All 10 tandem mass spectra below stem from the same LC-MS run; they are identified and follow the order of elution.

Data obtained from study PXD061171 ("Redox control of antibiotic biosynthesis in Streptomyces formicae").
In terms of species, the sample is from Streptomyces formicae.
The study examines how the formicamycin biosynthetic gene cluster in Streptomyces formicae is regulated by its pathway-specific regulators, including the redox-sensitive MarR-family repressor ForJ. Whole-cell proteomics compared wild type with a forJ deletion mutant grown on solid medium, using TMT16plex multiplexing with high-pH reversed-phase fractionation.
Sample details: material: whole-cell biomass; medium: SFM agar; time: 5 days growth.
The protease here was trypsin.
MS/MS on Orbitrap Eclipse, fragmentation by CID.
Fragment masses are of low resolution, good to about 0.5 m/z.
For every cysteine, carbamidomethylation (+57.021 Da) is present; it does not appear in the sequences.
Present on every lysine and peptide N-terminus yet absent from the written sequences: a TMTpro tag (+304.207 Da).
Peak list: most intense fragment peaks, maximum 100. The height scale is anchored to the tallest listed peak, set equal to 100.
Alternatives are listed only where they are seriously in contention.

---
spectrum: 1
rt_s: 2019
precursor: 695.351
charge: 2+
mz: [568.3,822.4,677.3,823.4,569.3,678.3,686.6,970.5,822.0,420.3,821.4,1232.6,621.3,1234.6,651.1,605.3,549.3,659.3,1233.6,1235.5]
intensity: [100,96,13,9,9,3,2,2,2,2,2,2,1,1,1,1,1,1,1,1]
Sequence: DESADPGPAAR
Estimated probability: 90%
Modified residues: only the fixed ones
Formula: C51[13C]7H93N15[15N]2O22
Intensity explained: 85%
Stretches of unproven order: S3-D5, P6-R11
Interpreted peaks: 568.3 (y6) | 970.5 (y10) | 420.3 (b1) | 549.3 (b2) | 822.4 (b5) | 686.6 (parent-H2O 2+) | 569.3 (y6 isotope)

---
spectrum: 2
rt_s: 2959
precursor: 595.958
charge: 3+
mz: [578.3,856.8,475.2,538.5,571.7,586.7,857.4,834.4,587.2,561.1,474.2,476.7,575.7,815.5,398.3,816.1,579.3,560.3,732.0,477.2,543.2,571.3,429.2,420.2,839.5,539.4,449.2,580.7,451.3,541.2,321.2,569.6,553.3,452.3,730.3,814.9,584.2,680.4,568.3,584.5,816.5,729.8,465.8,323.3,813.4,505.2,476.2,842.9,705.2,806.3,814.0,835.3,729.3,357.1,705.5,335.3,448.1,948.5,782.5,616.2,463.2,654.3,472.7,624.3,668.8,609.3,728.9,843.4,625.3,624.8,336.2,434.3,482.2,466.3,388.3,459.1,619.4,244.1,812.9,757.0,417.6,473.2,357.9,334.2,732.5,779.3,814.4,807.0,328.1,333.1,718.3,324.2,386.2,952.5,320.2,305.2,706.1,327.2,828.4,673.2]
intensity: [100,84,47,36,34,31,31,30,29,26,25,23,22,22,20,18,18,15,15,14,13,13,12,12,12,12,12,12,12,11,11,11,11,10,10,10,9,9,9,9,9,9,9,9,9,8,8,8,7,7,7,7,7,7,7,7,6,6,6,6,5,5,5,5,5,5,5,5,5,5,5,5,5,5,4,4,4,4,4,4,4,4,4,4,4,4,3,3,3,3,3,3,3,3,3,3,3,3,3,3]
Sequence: DAYQGIEDNSDVR
Estimated probability: 90%
Modified residues: only the fixed ones
Formula: C68[13C]7H117N19[15N]2O29
Intensity explained: 12%
Stretches of unproven order: A2-Y3, D8-R13
Interpreted peaks: 834.4 (y7) | 474.2 (y8 2+) | 420.2 (b1) | 654.3 (b3) | 782.5 (b4) | 839.5 (b5) | 952.5 (b6) | 476.7 (b6 2+) | 541.2 (b7 2+) | 835.3 (y7 isotope)

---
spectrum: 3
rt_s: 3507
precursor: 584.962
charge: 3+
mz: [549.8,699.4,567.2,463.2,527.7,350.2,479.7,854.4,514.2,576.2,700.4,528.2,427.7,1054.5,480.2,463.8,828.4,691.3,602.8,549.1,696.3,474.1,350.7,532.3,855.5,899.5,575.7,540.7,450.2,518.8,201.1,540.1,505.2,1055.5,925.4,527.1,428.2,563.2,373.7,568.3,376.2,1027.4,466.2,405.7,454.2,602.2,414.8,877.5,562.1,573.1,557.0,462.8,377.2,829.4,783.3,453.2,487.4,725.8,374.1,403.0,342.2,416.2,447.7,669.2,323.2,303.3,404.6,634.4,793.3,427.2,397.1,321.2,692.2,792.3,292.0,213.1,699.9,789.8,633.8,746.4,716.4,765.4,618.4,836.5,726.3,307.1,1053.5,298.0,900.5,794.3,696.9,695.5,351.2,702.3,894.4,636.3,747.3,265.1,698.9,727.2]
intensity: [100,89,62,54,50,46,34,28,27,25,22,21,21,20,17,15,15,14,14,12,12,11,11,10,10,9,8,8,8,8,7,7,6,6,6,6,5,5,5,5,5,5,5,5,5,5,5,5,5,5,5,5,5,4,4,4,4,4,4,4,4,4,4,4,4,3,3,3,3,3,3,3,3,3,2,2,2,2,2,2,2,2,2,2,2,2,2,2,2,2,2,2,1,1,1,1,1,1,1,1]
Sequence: DVDGYAEPDALQR
Estimated probability: 99%
Modified residues: only the fixed ones
Formula: C69[13C]7H118N18[15N]2O27
Intensity explained: 49%
Stretches of unproven order: D1-D3
Interpreted peaks: 303.3 (y2) | 416.2 (y3) | 487.4 (y4) | 602.2 (y5) | 699.4 (y6) | 350.2 (y6 2+) | 828.4 (y7) | 414.8 (y7 2+) | 899.5 (y8) | 450.2 (y8 2+) | 634.4 (b3) | 691.3 (b4) | 854.4 (b5) | 427.7 (b5 2+) | 925.4 (b6) | 463.2 (b6 2+) | 1054.5 (b7) | 527.7 (b7 2+) | 576.2 (b8 2+) | 725.8 (b11 2+) | 789.8 (b12 2+) | 567.2 (b8-H2O 2+) | 692.2 (b4 isotope) | 829.4 (y7 isotope) | 855.5 (b5 isotope) | 900.5 (y8 isotope) | 1055.5 (b7 isotope)

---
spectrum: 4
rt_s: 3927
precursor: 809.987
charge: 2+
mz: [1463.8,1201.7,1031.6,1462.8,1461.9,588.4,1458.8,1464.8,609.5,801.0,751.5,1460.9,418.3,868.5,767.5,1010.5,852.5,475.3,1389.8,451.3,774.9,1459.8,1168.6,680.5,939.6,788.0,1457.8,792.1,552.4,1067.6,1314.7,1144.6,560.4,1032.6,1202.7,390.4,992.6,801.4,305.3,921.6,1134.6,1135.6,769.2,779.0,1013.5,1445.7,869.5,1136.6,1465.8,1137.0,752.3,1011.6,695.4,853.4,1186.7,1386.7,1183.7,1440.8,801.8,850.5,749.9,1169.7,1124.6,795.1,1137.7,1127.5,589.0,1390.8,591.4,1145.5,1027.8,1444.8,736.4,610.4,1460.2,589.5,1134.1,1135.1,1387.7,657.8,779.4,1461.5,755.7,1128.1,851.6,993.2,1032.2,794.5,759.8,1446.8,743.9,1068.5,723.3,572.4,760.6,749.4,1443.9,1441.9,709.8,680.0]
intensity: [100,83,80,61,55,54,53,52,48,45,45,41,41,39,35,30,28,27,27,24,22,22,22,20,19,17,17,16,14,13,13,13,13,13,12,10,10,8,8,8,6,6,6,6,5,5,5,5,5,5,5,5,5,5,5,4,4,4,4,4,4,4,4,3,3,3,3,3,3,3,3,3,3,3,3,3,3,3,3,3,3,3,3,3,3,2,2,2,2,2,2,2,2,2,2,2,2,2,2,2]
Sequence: LGIYTSAGTK
Estimated probability: 99%
Modified residues: only the fixed ones
Formula: C61[13C]14H125N13[15N]4O21
Intensity explained: 53%
Stretches of unproven order: none
Interpreted peaks: 451.3 (y1) | 552.4 (y2) | 609.5 (y3) | 680.5 (y4) | 767.5 (y5) | 868.5 (y6) | 1031.6 (y7) | 1144.6 (y8) | 1201.7 (y9) | 418.3 (b1) | 475.3 (b2) | 588.4 (b3) | 751.5 (b4) | 852.5 (b5) | 939.6 (b6) | 1010.5 (b7) | 1067.6 (b8) | 1168.6 (b9) | 591.4 (y3-H2O) | 749.4 (y5-H2O) | 850.5 (y6-H2O) | 1013.5 (y7-H2O) | 1183.7 (y9-H2O) | 921.6 (b6-H2O) | 992.6 (b7-H2O) | 390.4 (a1) | 560.4 (a3) | 801.0 (parent-H2O 2+) | 610.4 (y3 isotope) | 752.3 (b4 isotope) | 853.4 (b5 isotope) | 869.5 (y6 isotope) | 1011.6 (b7 isotope) | 1068.5 (b8 isotope) | 1145.5 (y8 isotope) | 1169.7 (b9 isotope) | 1202.7 (y9 isotope)

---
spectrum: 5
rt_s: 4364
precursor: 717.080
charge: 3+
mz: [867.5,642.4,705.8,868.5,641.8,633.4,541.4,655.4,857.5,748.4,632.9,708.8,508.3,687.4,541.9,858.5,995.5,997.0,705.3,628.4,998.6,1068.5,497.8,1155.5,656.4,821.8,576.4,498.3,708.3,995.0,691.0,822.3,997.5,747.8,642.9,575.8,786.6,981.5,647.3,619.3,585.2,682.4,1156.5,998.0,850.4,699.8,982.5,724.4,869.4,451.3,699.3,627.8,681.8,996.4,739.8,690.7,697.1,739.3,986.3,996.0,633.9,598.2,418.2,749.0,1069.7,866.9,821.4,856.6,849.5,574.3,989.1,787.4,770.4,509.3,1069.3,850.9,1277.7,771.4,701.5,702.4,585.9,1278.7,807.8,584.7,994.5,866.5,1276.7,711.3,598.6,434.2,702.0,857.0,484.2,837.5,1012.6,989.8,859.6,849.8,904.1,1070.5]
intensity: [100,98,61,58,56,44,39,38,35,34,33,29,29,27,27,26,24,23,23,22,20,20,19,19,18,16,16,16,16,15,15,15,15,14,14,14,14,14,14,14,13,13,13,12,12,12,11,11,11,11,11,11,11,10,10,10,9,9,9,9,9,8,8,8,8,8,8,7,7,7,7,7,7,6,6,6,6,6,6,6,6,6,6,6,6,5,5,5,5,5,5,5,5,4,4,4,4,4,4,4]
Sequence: IGVIVAHSSNPDFGK
Estimated probability: 99%
Modified residues: only the fixed ones
Formula: C85[13C]14H159N21[15N]4O27
Intensity explained: 45%
Stretches of unproven order: G2-V3
Interpreted peaks: 451.3 (y1) | 508.3 (y2) | 655.4 (y3) | 770.4 (y4) | 867.5 (y5) | 981.5 (y6) | 1068.5 (y7) | 1155.5 (y8) | 682.4 (y10 2+) | 866.5 (y14 2+) | 418.2 (b1) | 574.3 (b3) | 687.4 (b4) | 786.6 (b5) | 857.5 (b6) | 994.5 (b7) | 497.8 (b7 2+) | 541.4 (b8 2+) | 642.4 (b10 2+) | 690.7 (b11 2+) | 748.4 (b12 2+) | 821.4 (b13 2+) | 849.8 (b14 2+) | 849.5 (y5-H2O) | 575.8 (b9-H2O 2+) | 632.9 (b10-H2O 2+) | 509.3 (y2 isotope) | 656.4 (y3 isotope) | 868.5 (y5 isotope) | 1069.3 (y7 isotope) | 1156.5 (y8 isotope)

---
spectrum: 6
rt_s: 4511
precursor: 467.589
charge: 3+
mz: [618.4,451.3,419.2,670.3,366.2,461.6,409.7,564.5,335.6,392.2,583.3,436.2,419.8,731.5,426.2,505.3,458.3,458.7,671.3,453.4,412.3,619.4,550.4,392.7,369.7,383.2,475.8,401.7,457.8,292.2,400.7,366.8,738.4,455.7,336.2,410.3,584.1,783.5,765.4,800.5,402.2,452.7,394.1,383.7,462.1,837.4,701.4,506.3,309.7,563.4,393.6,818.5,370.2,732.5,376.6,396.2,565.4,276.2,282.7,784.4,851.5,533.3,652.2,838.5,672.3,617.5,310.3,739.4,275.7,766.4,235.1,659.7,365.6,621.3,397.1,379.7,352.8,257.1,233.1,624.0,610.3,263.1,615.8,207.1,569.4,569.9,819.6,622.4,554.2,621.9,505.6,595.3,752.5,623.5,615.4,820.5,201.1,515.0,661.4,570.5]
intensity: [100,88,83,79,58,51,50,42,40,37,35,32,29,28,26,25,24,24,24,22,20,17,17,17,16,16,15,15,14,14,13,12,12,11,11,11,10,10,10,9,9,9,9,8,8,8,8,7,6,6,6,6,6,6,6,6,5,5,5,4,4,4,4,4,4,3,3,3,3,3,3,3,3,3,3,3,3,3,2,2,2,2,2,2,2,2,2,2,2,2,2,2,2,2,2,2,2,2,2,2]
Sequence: EALLSFCTR
Estimated probability: 99%
Modified residues: only the fixed ones
Formula: C55[13C]7H102N14[15N]2O18S
Intensity explained: 53%
Stretches of unproven order: E1-A2, T8-R9
Interpreted peaks: 276.2 (y2) | 436.2 (y3) | 583.3 (y4) | 292.2 (y4 2+) | 670.3 (y5) | 335.6 (y5 2+) | 783.5 (y6) | 392.2 (y6 2+) | 505.3 (b2) | 618.4 (b3) | 731.5 (b4) | 366.2 (b4 2+) | 818.5 (b5) | 409.7 (b5 2+) | 419.2 (y3-NH3) | 765.4 (y6-H2O) | 800.5 (b5-H2O) | 400.7 (b5-H2O 2+) | 461.6 (parent-H2O 3+) | 584.1 (y4 isotope) | 619.4 (b3 isotope) | 671.3 (y5 isotope) | 732.5 (b4 isotope) | 784.4 (y6 isotope) | 819.6 (b5 isotope)

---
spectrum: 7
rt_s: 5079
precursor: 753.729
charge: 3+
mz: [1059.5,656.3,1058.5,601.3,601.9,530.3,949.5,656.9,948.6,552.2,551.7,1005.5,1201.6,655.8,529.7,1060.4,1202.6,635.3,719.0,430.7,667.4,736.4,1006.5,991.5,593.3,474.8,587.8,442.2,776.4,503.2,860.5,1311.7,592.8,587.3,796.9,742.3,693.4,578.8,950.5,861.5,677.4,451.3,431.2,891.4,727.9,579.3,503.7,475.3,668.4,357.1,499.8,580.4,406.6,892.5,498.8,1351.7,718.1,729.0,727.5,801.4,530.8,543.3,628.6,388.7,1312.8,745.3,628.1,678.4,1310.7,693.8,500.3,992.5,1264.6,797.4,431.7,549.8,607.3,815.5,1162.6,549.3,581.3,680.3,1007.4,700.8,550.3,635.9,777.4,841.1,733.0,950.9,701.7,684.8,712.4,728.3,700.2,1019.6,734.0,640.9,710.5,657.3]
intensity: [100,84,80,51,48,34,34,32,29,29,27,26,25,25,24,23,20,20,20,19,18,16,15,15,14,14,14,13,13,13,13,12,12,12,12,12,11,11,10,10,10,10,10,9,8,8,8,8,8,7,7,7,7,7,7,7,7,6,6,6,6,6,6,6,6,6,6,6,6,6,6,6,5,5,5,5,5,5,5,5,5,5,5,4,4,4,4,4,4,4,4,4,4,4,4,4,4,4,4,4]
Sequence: SDVAVDNPVPTPPFWGTR
Estimated probability: 90%
Modified residues: only the fixed ones
Formula: C97[13C]7H156N24[15N]2O30
Intensity explained: 26%
Stretches of unproven order: S1-A4, P10-T11, F14-R18
Interpreted peaks: 860.5 (y7) | 430.7 (y7 2+) | 1058.5 (y9) | 530.3 (y9 2+) | 579.3 (y10 2+) | 684.8 (y12 2+) | 742.3 (y13 2+) | 677.4 (b4) | 776.4 (b5) | 891.4 (b6) | 1005.5 (b7) | 1201.6 (b9) | 601.3 (b9 2+) | 797.4 (b13 2+) | 678.4 (b4 isotope) | 777.4 (b5 isotope) | 1006.5 (b7 isotope) | 1202.6 (b9 isotope)

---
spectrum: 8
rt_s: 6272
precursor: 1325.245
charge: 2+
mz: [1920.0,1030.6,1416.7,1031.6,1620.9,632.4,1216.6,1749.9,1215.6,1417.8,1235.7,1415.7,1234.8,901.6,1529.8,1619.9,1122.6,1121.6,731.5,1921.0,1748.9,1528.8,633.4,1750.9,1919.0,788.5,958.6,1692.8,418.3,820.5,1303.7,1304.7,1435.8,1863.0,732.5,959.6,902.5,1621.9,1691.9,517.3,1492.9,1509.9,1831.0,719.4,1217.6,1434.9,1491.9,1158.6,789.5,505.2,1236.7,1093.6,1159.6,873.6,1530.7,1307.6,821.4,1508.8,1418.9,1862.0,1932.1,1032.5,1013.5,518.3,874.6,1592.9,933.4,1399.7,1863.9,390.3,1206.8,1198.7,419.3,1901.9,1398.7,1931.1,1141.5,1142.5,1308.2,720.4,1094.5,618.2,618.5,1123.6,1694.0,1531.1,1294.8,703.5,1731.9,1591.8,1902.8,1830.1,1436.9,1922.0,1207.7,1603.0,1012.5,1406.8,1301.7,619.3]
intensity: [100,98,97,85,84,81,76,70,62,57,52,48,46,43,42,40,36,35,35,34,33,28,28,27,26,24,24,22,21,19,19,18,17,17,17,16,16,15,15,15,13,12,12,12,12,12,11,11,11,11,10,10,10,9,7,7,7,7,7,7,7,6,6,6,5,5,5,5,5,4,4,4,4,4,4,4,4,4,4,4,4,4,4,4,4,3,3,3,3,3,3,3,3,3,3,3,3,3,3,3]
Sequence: LVDVGLGYLSLGQPLTTLSGGER
Estimated probability: 99%
Modified residues: only the fixed ones
Formula: C112[13C]7H198N28[15N]2O37
Intensity explained: 50%
Stretches of unproven order: L1-V2, S10-L11, T17-L18, S19-R23
Interpreted peaks: 505.2 (y5) | 719.4 (y7) | 820.5 (y8) | 933.4 (y9) | 1030.6 (y10) | 1158.6 (y11) | 1215.6 (y12) | 1415.7 (y14) | 1528.8 (y15) | 1691.9 (y16) | 1748.9 (y17) | 1862.0 (y18) | 1919.0 (y19) | 517.3 (b2) | 632.4 (b3) | 731.5 (b4) | 788.5 (b5) | 901.6 (b6) | 958.6 (b7) | 1121.6 (b8) | 1234.8 (b9) | 1434.9 (b11) | 1491.9 (b12) | 1619.9 (b13) | 1830.1 (b15) | 1931.1 (b16) | 1012.5 (y10-H2O) | 1013.5 (y10-NH3) | 1141.5 (y11-NH3) | 1198.7 (y12-NH3) | 1398.7 (y14-NH3) | 1731.9 (y17-NH3) | 1901.9 (y19-NH3) | 1303.7 (b10-H2O) | 1603.0 (b13-NH3) | 390.3 (a1) | 703.5 (a4) | 873.6 (a6) | 1093.6 (a8) | 1206.8 (a9) | 1406.8 (a11) | 1591.8 (a13) | 418.3 (b1 or y4) | 518.3 (b2 isotope) | 633.4 (b3 isotope) | 720.4 (y7 isotope) | 732.5 (b4 isotope) | 789.5 (b5 isotope) | 821.4 (y8 isotope) | 902.5 (b6 isotope) | 959.6 (b7 isotope) | 1159.6 (y11 isotope) | 1304.7 (b10-H2O isotope) | 1902.8 (y19-NH3 isotope)

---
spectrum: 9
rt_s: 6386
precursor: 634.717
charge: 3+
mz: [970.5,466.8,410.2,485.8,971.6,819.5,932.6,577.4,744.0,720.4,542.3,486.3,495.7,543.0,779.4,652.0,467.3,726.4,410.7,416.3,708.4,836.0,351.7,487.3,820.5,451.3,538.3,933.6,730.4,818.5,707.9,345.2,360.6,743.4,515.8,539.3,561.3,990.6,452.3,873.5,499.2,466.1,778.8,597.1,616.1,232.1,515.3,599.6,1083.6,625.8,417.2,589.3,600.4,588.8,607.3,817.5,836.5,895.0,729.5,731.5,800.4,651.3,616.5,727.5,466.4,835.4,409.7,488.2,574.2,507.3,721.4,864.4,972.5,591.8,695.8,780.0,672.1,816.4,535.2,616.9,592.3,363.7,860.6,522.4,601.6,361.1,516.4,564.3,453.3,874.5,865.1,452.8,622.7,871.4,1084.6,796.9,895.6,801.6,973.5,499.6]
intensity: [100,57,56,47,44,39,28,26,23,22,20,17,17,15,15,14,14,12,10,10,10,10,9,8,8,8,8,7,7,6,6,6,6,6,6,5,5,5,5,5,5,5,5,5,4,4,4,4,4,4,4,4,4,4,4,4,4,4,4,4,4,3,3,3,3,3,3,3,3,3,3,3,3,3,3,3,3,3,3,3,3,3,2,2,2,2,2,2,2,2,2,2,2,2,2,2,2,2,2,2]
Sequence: NSTLVLPFPVELLR
Estimated probability: 90%
Modified residues: only the fixed ones
Formula: C83[13C]7H149N19[15N]2O23
Intensity explained: 53%
Stretches of unproven order: N1-T3, P9-R14
Interpreted peaks: 726.4 (y6) | 873.5 (y7) | 970.5 (y8) | 485.8 (y8 2+) | 1083.6 (y9) | 542.3 (y9 2+) | 591.8 (y10 2+) | 607.3 (b3) | 720.4 (b4) | 819.5 (b5) | 410.2 (b5 2+) | 932.6 (b6) | 466.8 (b6 2+) | 708.4 (y6-H2O) | 721.4 (b4 isotope) | 727.5 (y6 isotope) | 820.5 (b5 isotope) | 874.5 (y7 isotope) | 933.6 (b6 isotope) | 971.6 (y8 isotope) | 1084.6 (y9 isotope)

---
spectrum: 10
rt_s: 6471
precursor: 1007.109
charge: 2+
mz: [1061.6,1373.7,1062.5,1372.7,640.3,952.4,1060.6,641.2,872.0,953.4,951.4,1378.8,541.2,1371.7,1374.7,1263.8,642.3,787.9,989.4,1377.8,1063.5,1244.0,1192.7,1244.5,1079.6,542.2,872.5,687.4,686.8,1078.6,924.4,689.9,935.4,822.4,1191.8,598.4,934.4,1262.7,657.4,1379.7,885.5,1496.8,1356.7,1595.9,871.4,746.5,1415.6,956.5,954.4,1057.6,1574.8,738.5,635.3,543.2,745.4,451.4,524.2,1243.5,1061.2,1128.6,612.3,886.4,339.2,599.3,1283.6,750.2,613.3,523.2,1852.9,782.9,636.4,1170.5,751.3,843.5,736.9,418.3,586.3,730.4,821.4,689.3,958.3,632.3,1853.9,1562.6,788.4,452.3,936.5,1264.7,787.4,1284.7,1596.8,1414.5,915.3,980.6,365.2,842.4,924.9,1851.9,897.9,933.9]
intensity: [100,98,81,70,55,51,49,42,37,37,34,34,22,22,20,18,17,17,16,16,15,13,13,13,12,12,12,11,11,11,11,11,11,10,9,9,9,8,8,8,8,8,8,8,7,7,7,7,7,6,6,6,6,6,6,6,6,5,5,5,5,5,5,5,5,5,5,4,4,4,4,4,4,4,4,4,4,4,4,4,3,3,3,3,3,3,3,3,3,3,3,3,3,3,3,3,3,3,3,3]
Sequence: LVGGVLLGDLDAVGALAR
Estimated probability: 90%
Modified residues: only the fixed ones
Formula: C84[13C]7H158N22[15N]2O26
Intensity explained: 7%
Stretches of unproven order: G3-V5, G8-D9, L10-D11, V13-R18
Interpreted peaks: 586.3 (y6) | 657.4 (y7) | 885.5 (y9) | 1057.6 (y11) | 1170.5 (y12) | 1283.6 (y13) | 1496.8 (y16) | 1595.9 (y17) | 418.3 (b1) | 730.4 (b5) | 843.5 (b6) | 956.5 (b7) | 1128.6 (b9) | 1356.7 (b11) | 886.4 (y9 isotope) | 1284.7 (y13 isotope) | 1596.8 (y17 isotope)